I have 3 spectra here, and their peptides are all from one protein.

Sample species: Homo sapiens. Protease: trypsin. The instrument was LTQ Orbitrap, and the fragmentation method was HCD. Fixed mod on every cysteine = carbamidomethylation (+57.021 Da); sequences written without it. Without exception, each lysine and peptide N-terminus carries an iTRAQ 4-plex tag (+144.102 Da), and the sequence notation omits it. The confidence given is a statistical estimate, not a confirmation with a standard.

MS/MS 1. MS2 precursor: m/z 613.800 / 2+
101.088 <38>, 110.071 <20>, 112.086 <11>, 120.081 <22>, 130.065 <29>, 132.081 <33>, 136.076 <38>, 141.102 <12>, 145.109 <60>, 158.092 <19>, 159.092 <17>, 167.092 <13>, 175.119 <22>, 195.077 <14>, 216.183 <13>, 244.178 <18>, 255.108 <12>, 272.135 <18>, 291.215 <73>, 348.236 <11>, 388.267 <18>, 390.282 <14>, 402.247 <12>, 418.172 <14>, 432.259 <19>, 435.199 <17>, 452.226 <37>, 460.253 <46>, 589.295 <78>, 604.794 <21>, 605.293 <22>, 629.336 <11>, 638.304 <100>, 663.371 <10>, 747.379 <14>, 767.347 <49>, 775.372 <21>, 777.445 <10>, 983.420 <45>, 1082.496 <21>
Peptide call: VSEEWYNR
Confidence in the match: confident
Identified fragments:
mz,ion
175.119,y1
452.226,y3
638.304,y4
767.347,y5
983.420,y7
244.178,b1
460.253,b3
589.295,b4
775.372,b5
158.092,y1-17
272.135,y2-17
435.199,y3-17
216.183,a1
432.259,a3
747.379,a5
604.794,prec-18^2
112.086,immonium R-17
136.076,immonium Y
159.092,immonium W
145.109,cleaved tag
605.293,prec-18^2 isotope

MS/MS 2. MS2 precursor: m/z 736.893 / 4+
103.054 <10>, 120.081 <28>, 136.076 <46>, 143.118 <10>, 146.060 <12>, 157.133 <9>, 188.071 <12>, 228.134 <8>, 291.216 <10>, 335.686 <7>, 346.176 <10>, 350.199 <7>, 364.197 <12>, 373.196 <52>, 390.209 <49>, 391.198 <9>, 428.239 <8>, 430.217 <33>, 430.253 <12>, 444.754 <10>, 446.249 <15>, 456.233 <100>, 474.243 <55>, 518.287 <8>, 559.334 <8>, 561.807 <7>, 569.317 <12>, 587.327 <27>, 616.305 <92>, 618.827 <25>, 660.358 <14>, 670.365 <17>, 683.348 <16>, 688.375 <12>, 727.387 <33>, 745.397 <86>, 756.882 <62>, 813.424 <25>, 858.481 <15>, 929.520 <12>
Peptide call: GGNTLTGLALNYIFENSFKPEAGSR
Confidence in the match: confident
Identified fragments:
mz,ion
390.209,y4
616.305,y6
444.754,y7^2
518.287,y8^2
561.807,y9^2
618.827,y10^2
683.348,y11^2
756.882,y12^2
813.424,y13^2
373.196,b3
474.243,b4
587.327,b5
688.375,b6
745.397,b7
858.481,b8
929.520,b9
456.233,b4-18
569.317,b5-18
670.365,b6-18
727.387,b7-18
446.249,a4
559.334,a5
228.134,internal LN
391.198,internal LNY
120.081,immonium F
136.076,immonium Y

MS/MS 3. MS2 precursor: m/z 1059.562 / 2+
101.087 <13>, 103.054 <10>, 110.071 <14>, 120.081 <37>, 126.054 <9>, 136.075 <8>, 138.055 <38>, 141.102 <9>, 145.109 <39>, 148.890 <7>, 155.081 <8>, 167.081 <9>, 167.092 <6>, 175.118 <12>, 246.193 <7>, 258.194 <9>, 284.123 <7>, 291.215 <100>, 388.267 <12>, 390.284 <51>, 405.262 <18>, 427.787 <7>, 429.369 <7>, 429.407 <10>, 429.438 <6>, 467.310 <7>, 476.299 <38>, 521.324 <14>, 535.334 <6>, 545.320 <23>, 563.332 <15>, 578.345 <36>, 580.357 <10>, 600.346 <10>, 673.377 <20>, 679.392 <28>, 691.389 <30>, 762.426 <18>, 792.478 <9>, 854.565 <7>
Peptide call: IFASQASGFSDALTGMVK
Confidence in the match: confident
Identified fragments:
mz,ion
291.215,y1
390.284,y2
521.324,y3
578.345,y4
679.392,y5
792.478,y6
258.194,b1
405.262,b2
476.299,b3
563.332,b4
691.389,b5
762.426,b6
545.320,b4-18
673.377,b5-18
535.334,a4
120.081,immonium F
145.109,cleaved tag

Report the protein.
Collagen alpha-1(XIV) chain (COL14A1, Q05707).